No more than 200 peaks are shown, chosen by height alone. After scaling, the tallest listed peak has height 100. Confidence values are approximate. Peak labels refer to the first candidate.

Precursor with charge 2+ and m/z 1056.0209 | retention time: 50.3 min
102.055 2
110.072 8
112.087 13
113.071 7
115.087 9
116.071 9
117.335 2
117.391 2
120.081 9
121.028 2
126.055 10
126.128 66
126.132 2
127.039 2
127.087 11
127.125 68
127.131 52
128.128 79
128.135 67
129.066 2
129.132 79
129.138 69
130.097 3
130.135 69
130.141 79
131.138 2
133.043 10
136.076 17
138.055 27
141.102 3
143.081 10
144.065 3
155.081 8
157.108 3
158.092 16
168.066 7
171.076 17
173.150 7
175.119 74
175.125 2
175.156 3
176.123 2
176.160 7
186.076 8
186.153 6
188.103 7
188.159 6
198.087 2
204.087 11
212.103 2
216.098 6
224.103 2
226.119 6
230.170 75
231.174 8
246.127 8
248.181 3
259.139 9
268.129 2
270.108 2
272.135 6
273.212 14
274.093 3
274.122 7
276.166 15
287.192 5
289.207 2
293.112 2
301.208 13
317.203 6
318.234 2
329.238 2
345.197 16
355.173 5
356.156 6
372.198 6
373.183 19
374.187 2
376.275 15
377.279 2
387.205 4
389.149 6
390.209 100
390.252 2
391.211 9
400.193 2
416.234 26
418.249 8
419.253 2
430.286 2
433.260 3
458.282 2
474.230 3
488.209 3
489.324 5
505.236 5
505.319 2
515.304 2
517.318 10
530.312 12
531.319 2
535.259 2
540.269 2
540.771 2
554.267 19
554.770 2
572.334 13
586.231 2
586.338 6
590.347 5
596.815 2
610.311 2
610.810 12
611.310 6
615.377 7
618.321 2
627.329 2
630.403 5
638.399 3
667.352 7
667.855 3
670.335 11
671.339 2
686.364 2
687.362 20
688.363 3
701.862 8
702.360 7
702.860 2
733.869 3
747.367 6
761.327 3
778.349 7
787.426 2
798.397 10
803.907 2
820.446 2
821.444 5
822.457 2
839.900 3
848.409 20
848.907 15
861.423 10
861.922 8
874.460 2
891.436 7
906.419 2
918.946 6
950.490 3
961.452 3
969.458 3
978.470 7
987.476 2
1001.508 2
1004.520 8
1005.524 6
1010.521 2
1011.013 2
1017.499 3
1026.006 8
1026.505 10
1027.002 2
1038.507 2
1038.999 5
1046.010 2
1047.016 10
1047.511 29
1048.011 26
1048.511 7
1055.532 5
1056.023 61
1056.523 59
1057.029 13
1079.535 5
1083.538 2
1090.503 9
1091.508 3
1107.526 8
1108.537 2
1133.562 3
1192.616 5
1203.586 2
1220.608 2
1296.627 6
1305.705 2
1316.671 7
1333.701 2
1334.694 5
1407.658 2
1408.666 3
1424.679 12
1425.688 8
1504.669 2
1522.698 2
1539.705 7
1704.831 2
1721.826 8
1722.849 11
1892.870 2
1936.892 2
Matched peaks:
m/z 102.055: Imm-E
m/z 112.087: Imm-R-NH3
m/z 126.128: tag reporter
m/z 126.132: tag reporter
m/z 127.125: tag reporter
m/z 127.131: tag reporter
m/z 128.128: tag reporter
m/z 128.135: tag reporter
m/z 129.132: tag reporter
m/z 129.138: tag reporter
m/z 130.135: tag reporter
m/z 130.141: tag reporter
m/z 131.138: tag reporter
m/z 133.043: Imm-C(cam)
m/z 136.076: Imm-Y
m/z 157.108: y1-H2O+
m/z 158.092: y1-NH3+
m/z 175.119: y1+
m/z 176.123: y1+ M+1
m/z 188.103: internal NT-CO
m/z 198.087: internal NT-H2O
m/z 216.098: internal NT
m/z 230.170: tag ion
m/z 231.174: tag ion M+1
m/z 246.127: internal LC[+57.0215]-CO
m/z 259.139: y2-NH3+
m/z 272.135: internal DR
m/z 273.212: a1+
m/z 274.122: internal LC[+57.0215]
m/z 276.166: y2+
m/z 293.112: internal YE
m/z 301.208: b1+
m/z 372.198: y3-H2O+
m/z 373.183: y3-NH3+
m/z 374.187: y3-NH3+ M+1
m/z 387.205: internal LLC[+57.0215]
m/z 389.149: internal C[+57.0215]LD
m/z 390.209: y3+
m/z 391.211: y3+ M+1
m/z 400.193: internal RDQ
m/z 416.234: b2+
m/z 488.209: y4-NH3+
m/z 505.236: y4+
m/z 554.267: b7++
m/z 554.770: b7++ M+1
m/z 572.334: b3+
m/z 610.810: b8++
m/z 611.310: b8++ M+1
m/z 618.321: y5+
m/z 667.352: b9++
m/z 667.855: b9++ M+1
m/z 670.335: b4-NH3+
m/z 671.339: b4-NH3+ M+1
m/z 687.362: b4+
m/z 688.363: b4+ M+1
m/z 747.367: b10++
m/z 761.327: y6-NH3+
m/z 778.349: y6+
m/z 798.397: b5-NH3+
m/z 803.907: b11++
m/z 839.900: y13-NH3++
m/z 848.409: y13++
m/z 848.907: y13++ M+1
m/z 861.423: b12++
m/z 861.922: b12++ M+1
m/z 891.436: y7+
m/z 961.452: b6-NH3+
m/z 1004.520: y8+
m/z 1005.524: y8+ M+1
m/z 1047.016: p-H2O++
m/z 1047.511: p-NH3++
m/z 1048.011: p-NH3++ M+1
m/z 1048.511: p-NH3++ M+2
m/z 1056.023: p++
m/z 1056.523: p++ M+1
m/z 1057.029: p++ M+2
m/z 1079.535: a7+
m/z 1090.503: b7-NH3+
m/z 1091.508: b7-NH3+ M+1
m/z 1107.526: b7+
m/z 1108.537: b7+ M+1
m/z 1133.562: y9+
m/z 1192.616: a8+
m/z 1203.586: b8-NH3+
m/z 1220.608: b8+
m/z 1296.627: y10+
m/z 1305.705: a9+
m/z 1316.671: b9-NH3+
m/z 1333.701: b9+
m/z 1407.658: y11-NH3+
m/z 1408.666: y11-NH3+ M+1
m/z 1424.679: y11+
m/z 1425.688: y11+ M+1
m/z 1539.705: y12+
m/z 1721.826: b12+
Match: [+229.1629]-ADRDQYELLC[+57.0215]LDNTR
Reliability: 99%
Modifications: a TMT 6/10/11-plex tag on the N-terminus and carbamidomethylation on C10
Formula: C85[13C]4H144N25[15N]O31S
From protein: Serotransferrin (TF, P02787)
Protein's organism: Homo sapiens
Measured neutral mass: 2110.027 Da
Stretches of unproven order: none

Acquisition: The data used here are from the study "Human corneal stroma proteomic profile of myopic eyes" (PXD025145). In terms of species, the sample is from Homo sapiens. Recorded for this sample: run type: fraction series; material: corneal stroma tissue (surgical lenticule); clinical group: myopia; tmt channels: low myopia (3 pools) and high myopia (3 pools); fraction: fraction 5. Proteins were digested with trypsin. How were the spectra acquired? On Q Exactive, using HCD.